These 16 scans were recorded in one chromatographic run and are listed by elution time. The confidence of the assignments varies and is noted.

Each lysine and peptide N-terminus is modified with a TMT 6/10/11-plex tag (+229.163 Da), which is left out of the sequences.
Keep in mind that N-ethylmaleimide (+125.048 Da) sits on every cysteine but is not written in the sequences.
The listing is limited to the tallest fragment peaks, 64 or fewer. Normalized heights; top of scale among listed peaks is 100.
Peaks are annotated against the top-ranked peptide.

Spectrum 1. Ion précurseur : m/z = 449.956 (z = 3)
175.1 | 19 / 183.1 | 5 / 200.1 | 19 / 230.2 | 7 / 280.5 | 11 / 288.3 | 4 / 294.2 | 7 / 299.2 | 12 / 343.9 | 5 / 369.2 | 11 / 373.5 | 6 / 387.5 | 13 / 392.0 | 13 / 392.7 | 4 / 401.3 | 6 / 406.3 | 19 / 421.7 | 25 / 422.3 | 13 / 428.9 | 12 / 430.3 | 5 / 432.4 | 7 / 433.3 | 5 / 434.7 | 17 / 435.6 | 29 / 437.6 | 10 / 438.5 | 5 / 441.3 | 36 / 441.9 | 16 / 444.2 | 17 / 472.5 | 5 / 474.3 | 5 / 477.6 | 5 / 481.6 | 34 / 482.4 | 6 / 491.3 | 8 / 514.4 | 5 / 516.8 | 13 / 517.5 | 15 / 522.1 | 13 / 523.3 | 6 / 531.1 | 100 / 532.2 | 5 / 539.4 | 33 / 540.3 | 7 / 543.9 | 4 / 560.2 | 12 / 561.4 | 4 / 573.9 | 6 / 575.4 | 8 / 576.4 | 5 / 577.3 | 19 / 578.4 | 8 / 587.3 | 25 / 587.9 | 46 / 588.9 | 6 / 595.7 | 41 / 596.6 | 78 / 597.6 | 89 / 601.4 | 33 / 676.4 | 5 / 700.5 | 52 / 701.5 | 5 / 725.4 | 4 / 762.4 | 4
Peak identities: {"y1": 175.1, "y3 or b2^2": 387.5, "prec-H2O^3": 444.2, "y4": 474.3, "b4^2": 481.6, "b5-H2O^2": 522.1, "b5^2": 531.1, "y5": 575.4, "b1 or b6^2": 587.3}
Peptide call: KWTSVIR
Chance of being right: 70%
Runners-up: none found

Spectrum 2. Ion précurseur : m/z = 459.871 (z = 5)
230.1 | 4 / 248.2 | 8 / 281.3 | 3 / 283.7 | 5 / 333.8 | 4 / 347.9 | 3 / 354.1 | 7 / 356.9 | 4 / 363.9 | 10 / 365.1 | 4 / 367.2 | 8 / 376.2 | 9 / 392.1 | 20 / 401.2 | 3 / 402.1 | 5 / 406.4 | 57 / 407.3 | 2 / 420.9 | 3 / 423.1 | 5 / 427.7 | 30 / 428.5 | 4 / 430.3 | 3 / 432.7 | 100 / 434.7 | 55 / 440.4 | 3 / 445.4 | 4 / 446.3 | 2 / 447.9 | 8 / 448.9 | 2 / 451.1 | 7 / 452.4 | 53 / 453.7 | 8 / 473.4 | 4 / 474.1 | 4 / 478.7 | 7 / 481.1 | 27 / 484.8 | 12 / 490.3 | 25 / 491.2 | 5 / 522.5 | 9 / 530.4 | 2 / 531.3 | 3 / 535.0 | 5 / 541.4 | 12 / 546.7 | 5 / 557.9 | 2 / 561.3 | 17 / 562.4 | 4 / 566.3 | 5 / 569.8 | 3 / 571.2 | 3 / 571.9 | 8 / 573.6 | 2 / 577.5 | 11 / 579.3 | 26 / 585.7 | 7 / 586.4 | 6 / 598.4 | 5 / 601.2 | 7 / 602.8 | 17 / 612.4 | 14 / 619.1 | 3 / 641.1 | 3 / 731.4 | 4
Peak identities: none
Peptide call: unidentified

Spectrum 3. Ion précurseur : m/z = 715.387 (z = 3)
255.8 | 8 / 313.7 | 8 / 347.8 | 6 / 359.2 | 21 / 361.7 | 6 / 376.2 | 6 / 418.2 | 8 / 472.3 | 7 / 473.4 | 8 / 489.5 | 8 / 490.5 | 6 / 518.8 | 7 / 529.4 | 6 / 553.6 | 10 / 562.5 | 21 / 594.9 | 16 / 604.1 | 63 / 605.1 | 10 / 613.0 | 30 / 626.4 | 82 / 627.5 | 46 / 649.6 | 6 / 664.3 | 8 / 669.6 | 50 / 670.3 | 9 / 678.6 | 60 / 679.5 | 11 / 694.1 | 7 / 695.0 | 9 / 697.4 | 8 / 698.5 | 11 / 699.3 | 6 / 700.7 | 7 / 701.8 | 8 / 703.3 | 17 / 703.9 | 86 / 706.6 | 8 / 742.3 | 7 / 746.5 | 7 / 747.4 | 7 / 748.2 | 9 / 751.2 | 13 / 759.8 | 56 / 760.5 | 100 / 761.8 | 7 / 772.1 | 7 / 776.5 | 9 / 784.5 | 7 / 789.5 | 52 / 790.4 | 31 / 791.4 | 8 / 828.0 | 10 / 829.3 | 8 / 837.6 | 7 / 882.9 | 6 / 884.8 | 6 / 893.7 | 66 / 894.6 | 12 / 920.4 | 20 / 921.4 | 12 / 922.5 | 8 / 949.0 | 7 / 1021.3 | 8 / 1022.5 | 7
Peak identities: none
Peptide call: unknown

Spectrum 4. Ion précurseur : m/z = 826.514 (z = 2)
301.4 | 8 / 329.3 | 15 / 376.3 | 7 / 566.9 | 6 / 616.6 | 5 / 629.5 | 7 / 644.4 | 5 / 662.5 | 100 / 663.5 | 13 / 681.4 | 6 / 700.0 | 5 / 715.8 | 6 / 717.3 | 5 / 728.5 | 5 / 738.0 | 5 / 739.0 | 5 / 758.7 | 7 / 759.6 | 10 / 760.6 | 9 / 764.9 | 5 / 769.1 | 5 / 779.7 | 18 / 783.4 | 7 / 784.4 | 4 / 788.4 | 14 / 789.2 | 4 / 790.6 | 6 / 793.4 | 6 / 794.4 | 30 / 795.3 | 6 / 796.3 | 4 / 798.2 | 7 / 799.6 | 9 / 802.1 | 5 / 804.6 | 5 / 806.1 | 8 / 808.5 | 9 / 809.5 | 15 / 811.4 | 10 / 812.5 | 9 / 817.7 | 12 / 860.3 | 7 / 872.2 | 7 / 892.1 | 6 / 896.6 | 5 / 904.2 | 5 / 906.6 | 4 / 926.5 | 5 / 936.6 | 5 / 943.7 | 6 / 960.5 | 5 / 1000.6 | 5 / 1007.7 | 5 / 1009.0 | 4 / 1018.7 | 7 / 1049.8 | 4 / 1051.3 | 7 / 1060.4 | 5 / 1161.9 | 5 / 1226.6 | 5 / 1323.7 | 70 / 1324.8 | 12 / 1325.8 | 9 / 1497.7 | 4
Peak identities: {"a1": 301.4, "b1": 329.3, "y1": 376.3, "y10^2": 662.5, "a5": 681.4, "y4": 717.3, "b6-H2O": 804.6, "prec-H2O^2": 817.7, "y6": 943.7, "y7": 1000.6, "y9": 1226.6, "y10": 1323.7, "y10+i": 1324.8}
Peptide call: VPPEGLLQNVK
Chance of being right: 50%
Runners-up: none found

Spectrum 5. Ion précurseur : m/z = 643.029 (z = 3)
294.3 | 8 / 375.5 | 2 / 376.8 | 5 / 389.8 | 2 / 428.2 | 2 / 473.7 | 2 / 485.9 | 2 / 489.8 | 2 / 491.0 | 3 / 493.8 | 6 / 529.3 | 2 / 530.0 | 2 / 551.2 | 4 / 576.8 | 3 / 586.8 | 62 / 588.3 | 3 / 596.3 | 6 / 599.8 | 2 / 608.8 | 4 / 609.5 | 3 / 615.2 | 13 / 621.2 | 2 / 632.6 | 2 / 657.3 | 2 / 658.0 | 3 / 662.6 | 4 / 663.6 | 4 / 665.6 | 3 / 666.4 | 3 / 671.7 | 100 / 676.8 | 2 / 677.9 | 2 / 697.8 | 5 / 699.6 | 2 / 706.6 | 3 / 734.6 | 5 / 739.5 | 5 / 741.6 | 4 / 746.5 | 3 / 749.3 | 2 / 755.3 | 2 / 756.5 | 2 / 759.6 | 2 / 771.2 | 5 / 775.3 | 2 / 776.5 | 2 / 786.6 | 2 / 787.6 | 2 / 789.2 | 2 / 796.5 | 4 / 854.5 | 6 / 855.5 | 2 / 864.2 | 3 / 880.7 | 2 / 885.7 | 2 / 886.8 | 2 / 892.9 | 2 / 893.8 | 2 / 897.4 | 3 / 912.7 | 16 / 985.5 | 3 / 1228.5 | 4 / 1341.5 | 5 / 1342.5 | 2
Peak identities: {"y3": 586.8, "b9^2": 615.2, "b10^2": 671.7, "y4": 699.6, "b6": 854.5, "b6+i": 855.5, "b7": 985.5, "b9": 1228.5, "b10": 1341.5, "b10+i": 1342.5}
Peptide call: SYSSSLMDQIPIK
Chance of being right: 70%
Runners-up: none found

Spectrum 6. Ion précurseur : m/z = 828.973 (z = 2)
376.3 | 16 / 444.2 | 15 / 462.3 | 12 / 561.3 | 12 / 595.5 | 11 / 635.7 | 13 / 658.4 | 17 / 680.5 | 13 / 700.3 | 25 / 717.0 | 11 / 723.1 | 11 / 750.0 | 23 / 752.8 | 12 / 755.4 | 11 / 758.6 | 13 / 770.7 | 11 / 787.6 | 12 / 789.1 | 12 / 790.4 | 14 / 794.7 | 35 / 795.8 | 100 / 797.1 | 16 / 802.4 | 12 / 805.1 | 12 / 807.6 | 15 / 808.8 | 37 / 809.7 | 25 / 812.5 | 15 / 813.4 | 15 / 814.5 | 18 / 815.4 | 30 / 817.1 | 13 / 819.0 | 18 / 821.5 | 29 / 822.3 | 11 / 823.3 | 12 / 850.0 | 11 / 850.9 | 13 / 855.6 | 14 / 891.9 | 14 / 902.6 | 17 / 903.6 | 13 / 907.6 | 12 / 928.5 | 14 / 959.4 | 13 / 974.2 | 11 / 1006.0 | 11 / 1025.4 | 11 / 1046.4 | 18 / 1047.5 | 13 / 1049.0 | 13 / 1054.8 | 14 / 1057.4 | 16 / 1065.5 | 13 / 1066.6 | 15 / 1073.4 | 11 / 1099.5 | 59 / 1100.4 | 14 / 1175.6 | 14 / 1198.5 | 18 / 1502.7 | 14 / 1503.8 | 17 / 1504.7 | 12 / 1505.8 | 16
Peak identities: none
Peptide call: not identified

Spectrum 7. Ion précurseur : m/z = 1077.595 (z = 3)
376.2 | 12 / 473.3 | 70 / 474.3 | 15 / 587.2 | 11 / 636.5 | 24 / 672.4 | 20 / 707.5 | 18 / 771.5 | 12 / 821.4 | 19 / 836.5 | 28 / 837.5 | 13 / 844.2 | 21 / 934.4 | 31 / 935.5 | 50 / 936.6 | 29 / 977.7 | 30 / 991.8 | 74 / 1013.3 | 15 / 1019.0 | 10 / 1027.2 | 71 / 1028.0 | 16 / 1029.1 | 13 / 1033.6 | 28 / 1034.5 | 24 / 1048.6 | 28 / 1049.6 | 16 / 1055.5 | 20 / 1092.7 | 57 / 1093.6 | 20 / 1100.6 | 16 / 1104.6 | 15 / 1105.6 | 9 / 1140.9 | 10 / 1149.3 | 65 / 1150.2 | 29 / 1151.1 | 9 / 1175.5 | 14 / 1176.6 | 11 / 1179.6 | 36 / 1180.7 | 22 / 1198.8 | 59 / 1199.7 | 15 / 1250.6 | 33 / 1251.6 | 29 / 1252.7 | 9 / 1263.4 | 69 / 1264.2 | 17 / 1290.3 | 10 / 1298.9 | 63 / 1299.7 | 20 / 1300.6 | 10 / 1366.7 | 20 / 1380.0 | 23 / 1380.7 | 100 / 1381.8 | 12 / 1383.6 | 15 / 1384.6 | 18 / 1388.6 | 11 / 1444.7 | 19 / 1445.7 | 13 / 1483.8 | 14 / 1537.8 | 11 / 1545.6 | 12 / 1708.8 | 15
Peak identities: none
Peptide call: unknown

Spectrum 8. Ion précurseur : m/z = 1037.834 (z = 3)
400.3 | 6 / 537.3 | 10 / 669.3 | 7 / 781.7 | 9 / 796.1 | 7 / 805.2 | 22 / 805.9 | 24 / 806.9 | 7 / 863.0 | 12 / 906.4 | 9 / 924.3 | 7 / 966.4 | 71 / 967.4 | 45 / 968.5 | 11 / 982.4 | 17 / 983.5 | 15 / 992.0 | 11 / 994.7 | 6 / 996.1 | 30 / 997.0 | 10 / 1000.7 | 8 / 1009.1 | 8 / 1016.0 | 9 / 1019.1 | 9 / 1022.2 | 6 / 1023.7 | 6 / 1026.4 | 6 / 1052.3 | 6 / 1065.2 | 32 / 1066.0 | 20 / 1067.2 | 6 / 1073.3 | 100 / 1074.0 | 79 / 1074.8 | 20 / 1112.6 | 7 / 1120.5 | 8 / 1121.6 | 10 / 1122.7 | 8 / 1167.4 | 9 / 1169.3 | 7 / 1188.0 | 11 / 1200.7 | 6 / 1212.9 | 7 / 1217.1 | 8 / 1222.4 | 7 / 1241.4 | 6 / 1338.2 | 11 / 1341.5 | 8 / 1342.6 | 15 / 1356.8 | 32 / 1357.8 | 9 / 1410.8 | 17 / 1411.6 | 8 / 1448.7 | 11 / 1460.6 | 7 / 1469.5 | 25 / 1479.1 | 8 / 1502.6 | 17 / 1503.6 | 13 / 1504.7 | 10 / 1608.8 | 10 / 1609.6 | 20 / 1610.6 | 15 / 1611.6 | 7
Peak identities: none
Peptide call: none found

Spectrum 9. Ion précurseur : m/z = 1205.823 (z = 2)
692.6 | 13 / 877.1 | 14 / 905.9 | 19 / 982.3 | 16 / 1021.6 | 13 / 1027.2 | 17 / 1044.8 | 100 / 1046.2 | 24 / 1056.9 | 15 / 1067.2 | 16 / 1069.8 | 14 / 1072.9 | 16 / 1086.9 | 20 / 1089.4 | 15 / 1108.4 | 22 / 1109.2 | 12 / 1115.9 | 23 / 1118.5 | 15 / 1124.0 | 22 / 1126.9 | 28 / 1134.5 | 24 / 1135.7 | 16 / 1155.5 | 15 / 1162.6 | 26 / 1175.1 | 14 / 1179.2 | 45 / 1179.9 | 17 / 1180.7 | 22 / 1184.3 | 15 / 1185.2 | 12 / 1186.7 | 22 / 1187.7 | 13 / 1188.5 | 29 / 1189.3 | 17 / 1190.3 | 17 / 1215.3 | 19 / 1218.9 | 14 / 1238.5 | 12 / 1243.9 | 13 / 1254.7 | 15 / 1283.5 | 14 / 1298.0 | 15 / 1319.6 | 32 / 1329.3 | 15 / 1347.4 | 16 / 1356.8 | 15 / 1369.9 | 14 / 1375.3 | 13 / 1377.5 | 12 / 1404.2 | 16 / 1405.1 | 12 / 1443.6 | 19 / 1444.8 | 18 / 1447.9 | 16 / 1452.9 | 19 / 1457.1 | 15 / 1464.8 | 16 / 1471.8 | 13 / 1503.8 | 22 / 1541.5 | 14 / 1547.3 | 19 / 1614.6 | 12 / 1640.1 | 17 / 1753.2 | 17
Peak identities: none
Peptide call: unidentified

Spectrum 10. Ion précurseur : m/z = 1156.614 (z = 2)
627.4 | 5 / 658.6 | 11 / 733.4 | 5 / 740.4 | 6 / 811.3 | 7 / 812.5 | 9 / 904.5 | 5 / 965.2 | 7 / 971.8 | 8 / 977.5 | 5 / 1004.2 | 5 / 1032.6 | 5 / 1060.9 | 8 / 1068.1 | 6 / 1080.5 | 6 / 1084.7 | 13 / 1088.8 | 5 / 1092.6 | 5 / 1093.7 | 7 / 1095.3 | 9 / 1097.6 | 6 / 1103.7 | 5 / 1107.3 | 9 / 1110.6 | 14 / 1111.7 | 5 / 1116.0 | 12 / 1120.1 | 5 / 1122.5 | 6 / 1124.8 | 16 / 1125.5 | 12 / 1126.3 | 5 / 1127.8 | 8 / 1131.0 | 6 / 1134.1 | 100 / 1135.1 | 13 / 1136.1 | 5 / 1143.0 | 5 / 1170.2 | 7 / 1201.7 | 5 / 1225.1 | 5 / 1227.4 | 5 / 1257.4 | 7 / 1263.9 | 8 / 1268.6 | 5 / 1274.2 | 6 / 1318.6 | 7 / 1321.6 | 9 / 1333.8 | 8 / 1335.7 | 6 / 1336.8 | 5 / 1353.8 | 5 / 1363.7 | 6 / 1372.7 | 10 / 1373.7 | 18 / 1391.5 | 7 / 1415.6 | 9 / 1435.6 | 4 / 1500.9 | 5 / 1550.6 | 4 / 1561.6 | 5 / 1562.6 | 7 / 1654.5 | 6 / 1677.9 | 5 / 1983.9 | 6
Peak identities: {"b8": 977.5, "y10-NH3": 1318.6, "y10": 1335.7, "y10+i": 1336.8}
Peptide call: SGSGTMNLGGSLTRQMEK
Chance of being right: 60%
Runners-up: none found

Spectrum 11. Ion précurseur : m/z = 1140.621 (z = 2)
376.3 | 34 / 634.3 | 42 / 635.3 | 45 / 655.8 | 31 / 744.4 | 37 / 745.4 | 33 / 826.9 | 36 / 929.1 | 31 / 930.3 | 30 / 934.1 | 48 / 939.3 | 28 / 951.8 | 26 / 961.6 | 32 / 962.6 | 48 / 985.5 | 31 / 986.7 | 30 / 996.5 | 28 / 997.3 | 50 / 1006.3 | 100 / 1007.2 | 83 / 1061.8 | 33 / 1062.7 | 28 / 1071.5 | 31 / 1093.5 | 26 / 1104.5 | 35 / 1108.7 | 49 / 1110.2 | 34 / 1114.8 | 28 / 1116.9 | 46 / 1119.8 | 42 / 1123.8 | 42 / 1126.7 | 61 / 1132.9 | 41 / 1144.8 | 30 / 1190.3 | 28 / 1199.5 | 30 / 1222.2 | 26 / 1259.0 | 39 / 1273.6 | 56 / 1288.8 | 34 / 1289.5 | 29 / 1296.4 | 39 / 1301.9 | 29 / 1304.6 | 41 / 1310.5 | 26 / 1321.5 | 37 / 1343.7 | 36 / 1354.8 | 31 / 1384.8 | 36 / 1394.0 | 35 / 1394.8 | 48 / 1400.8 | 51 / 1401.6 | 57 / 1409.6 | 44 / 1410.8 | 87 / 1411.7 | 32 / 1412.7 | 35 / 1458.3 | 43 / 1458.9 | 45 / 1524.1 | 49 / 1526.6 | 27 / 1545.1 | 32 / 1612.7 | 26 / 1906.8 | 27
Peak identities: none
Peptide call: unidentified

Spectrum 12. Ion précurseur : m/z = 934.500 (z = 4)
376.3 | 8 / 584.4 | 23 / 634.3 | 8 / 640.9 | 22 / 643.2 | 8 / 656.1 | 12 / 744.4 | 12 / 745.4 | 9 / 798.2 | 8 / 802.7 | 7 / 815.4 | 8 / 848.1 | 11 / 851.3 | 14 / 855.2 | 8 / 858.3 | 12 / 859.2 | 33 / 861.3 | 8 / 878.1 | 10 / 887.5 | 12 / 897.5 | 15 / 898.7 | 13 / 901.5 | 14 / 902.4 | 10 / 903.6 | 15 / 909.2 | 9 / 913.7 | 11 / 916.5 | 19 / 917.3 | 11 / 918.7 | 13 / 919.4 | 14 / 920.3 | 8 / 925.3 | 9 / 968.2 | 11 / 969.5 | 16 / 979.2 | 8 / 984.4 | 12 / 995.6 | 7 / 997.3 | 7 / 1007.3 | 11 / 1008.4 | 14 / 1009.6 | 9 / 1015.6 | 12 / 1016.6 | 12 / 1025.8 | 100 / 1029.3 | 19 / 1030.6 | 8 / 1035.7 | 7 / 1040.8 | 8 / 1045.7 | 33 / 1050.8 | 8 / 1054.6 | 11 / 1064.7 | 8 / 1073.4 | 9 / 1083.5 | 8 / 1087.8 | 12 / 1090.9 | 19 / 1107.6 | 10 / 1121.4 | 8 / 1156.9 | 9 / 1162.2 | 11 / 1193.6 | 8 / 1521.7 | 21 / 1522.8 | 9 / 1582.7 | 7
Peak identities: none
Peptide call: no peptide assigned

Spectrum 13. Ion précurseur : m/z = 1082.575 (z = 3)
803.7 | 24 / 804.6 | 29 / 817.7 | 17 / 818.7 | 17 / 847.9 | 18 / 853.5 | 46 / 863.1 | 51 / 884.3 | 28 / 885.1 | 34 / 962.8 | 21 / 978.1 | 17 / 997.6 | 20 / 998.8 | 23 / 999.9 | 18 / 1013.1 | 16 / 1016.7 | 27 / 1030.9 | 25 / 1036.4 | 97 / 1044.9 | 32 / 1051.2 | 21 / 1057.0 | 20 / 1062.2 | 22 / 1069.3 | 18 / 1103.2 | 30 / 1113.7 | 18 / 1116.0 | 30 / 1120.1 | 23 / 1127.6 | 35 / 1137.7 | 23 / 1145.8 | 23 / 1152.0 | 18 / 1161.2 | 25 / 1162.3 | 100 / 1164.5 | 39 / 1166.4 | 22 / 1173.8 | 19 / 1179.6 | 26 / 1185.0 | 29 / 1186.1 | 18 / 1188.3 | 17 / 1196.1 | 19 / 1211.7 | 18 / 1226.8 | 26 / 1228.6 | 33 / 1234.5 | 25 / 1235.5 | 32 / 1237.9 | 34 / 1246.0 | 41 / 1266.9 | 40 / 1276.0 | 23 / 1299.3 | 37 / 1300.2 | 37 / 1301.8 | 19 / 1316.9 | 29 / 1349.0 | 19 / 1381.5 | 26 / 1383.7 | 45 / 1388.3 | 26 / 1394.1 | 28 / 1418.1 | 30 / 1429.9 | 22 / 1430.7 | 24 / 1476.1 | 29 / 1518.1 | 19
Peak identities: none
Peptide call: unknown

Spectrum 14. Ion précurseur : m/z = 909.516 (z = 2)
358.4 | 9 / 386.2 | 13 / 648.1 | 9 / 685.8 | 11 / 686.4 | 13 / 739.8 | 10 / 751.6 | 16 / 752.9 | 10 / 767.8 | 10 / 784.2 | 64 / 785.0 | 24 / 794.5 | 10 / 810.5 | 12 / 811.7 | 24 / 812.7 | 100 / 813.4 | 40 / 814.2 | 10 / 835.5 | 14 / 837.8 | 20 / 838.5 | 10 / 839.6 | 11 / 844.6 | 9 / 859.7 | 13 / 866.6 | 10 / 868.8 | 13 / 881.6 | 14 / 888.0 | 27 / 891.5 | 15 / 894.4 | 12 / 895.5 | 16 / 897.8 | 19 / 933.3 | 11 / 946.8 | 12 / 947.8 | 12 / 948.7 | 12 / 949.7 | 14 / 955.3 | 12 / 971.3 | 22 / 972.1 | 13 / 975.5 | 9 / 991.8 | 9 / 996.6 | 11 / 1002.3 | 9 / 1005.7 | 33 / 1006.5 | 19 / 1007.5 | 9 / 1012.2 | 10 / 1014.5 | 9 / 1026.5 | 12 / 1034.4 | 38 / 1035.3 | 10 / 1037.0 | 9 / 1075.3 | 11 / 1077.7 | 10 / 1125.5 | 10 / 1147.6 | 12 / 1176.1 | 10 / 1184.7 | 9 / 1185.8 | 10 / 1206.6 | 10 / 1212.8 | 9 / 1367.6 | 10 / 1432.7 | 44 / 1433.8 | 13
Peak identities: {"a2": 358.4, "b2": 386.2, "y9": 1077.7, "b9": 1125.5, "y10": 1206.6, "b11": 1367.6, "y12": 1432.7, "y12+i": 1433.8}
Peptide call: GVPEELTGLLEYLR
Chance of being right: 40%
Runners-up: none found

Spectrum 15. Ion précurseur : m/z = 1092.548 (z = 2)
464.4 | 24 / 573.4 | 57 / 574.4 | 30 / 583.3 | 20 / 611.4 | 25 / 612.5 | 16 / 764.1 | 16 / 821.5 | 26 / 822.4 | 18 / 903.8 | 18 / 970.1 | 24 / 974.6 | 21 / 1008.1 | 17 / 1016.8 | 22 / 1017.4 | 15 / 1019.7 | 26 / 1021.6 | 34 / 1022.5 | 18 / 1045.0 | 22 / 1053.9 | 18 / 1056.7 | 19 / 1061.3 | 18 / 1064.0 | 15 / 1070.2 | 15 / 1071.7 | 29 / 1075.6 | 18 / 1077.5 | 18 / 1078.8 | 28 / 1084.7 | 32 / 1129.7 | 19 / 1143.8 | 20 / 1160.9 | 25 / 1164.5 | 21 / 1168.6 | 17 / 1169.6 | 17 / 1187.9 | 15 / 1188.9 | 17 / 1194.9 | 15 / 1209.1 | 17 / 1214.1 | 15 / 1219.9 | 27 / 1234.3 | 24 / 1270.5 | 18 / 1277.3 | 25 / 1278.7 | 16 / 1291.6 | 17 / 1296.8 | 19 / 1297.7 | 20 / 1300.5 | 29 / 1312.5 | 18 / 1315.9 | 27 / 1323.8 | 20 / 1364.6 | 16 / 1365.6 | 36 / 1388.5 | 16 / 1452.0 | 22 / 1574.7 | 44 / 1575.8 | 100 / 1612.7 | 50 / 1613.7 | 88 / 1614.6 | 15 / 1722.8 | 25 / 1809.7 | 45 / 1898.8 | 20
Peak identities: none
Peptide call: unknown

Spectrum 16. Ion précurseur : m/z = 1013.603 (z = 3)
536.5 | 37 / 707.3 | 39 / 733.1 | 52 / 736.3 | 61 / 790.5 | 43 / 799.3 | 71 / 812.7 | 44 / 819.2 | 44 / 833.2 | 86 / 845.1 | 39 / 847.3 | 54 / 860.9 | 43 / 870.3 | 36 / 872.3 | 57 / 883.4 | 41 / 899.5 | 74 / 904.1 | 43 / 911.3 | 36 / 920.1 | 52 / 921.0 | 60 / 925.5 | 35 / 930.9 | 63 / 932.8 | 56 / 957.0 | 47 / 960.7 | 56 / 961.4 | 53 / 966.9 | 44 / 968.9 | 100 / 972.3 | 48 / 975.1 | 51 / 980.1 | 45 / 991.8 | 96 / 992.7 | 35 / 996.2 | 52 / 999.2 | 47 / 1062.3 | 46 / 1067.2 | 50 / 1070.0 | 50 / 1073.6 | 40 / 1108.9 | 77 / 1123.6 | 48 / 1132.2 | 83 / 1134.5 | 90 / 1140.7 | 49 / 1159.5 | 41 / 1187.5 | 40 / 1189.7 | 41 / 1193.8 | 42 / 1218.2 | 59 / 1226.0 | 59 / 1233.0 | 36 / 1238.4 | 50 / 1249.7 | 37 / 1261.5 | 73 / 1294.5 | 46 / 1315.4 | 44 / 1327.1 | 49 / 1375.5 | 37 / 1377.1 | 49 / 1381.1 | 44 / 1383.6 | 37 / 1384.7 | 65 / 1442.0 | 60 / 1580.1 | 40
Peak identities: none
Peptide call: unidentified

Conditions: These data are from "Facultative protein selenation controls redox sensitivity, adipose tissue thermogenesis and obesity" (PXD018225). The sample originates from Mus musculus. The study developed a mass spectrometric method to detect selenium incorporated into proteins in place of sulfur, focusing on thermogenic adipose tissue in mice. It examined facultative selenocysteine incorporation at cysteine sites such as UCP1 C253 and the effect of dietary selenium supplementation. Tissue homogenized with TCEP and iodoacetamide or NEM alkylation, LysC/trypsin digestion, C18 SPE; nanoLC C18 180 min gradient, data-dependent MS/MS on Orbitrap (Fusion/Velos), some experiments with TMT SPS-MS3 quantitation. Protease: trypsin. Run on LTQ Orbitrap Velos, fragmented with CID. MS2 resolution: low (0.5 m/z tolerance).